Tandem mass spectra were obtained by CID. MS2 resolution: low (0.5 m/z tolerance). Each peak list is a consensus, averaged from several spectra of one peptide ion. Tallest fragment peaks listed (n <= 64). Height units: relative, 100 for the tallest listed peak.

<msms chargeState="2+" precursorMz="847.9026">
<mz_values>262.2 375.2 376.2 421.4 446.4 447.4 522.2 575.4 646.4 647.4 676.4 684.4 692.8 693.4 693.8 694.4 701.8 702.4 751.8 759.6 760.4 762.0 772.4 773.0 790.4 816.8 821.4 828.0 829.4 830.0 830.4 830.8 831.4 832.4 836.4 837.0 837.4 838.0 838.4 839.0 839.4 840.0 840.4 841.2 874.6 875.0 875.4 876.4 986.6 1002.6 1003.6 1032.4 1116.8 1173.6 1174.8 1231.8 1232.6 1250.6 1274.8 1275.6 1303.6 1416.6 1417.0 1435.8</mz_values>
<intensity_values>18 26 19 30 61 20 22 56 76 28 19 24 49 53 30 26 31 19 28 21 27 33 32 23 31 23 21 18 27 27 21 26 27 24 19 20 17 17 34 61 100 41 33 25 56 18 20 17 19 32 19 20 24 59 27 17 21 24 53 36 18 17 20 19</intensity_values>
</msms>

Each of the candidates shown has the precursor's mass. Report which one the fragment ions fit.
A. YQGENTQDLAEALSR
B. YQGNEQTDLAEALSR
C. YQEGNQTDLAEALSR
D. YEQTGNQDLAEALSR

The answer is D.

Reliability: very high
Fragment matches:
262.2: y(2)
375.2: y(3)
421.4: b(3)
446.4: y(4)
447.4: y(4)+i
522.2: b(4)
575.4: y(5)
646.4: y(6)
647.4: y(6)+i
676.4: b(6)-NH3
693.4: b(6)
701.8: y(13)(2+)
759.6: y(7)
821.4: b(7)
839.0: p-H2O(2+)
874.6: y(8)
1002.6: y(9)
1003.6: y(9)+i
1116.8: y(10)
1173.6: y(11)
1232.6: b(11)-NH3
1274.8: y(12)
1303.6: b(12)-NH3